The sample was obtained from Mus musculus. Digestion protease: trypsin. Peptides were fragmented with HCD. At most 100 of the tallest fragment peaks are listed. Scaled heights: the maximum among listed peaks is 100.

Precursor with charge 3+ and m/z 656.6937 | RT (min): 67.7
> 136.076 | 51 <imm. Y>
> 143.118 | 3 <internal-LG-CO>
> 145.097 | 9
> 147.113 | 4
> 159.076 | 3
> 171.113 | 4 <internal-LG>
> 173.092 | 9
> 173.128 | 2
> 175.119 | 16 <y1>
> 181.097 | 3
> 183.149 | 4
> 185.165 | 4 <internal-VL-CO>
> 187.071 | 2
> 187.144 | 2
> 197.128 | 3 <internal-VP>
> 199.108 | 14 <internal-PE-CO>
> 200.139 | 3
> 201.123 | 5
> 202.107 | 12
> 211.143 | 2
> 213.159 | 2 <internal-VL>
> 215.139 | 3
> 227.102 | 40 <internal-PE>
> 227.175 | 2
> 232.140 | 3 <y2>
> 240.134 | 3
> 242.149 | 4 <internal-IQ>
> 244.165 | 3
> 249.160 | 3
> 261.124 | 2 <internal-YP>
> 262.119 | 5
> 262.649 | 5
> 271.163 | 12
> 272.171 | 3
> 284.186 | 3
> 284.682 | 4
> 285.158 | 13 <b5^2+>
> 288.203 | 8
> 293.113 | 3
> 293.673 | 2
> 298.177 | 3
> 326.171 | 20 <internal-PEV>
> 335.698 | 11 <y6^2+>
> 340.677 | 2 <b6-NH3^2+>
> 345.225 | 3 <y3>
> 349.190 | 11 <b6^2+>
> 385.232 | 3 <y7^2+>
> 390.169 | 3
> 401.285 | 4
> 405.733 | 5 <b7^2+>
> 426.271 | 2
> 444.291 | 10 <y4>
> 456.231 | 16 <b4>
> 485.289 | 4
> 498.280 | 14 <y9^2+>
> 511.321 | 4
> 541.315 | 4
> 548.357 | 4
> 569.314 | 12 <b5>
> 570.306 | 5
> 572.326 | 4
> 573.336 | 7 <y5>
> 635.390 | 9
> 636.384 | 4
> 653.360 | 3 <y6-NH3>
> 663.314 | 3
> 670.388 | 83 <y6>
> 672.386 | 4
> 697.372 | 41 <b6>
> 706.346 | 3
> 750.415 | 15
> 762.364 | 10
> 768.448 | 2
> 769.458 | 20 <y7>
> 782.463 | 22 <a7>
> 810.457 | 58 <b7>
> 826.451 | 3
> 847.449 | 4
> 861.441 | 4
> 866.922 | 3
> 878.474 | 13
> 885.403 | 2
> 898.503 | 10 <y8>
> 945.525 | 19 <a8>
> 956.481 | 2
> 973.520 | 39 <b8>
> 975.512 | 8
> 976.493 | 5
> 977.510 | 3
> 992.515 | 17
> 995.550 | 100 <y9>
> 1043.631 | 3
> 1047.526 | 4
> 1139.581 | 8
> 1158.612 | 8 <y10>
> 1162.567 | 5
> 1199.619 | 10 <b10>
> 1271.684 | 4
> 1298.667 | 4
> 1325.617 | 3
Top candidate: RGQNIQLYPEVPEVLGR (99%)
Modified residues: none; Elemental formula: C87H142N26O26; Monoisotopic mass: 1967.0589 Da; Bonds covered: 13 of 16; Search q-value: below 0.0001; Residues the ladder does not order: R1-N4
Probably co-isolated: TAFNQDSFLLR [z=2] - b2 173.09, y2 288.20, y3 401.29, y4 548.36, y5 635.39, y6 750.42, y7 878.47, y8 992.52, y9 1139.58